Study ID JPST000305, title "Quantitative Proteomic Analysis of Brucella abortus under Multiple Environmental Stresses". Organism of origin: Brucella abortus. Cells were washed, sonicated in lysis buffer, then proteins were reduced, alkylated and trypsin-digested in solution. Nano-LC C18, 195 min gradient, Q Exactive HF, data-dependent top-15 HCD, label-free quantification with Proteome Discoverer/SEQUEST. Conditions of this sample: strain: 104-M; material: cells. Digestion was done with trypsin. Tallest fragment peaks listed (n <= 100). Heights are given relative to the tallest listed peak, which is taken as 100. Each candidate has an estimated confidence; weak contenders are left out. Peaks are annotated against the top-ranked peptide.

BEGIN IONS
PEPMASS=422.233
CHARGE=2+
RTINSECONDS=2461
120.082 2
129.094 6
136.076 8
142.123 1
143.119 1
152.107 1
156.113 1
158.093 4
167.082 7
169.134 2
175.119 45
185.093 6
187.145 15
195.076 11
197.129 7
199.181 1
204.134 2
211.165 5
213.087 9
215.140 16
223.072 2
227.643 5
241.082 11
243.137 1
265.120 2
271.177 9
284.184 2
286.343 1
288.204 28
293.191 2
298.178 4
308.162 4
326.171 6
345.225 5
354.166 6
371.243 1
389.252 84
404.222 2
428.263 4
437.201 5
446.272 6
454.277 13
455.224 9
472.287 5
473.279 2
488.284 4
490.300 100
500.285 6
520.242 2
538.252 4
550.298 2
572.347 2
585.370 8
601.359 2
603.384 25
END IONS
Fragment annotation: y1+ at 175.119, y2+ at 288.204, y3+ at 389.252, y4+ at 490.300, y5+ at 603.384, b2+ at 241.082, b3+ at 354.166, y1-NH3+ at 158.093, y2-NH3+ at 271.177, y3-H2O+ at 371.243, y4-H2O+ at 472.287, y5-H2O+ at 585.370, y5-H2O++ at 293.191, b2-H2O+ at 223.072, b4-H2O+ at 437.201, b5-H2O+ at 538.252, a2+ at 213.087, a3+ at 326.171, int LT-CO at 187.145, int LT-H2O at 197.129, int LT at 215.140, int EL at 243.137
Leading candidate: [Gln->pyro-Glu]-QELTTIR (prob. 99%)
Mods: cyclisation to pyroglutamate on the N-terminus
Theoretical neutral mass: 842.4498 Da
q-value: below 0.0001
From protein: Large ribosomal subunit protein bL21 (rplU, Q8VW57)
Protein positions: 87-93
Taxon: Brucella abortus
Observed mass: 842.451 Da
Residues the ladder does not order: Q1-E2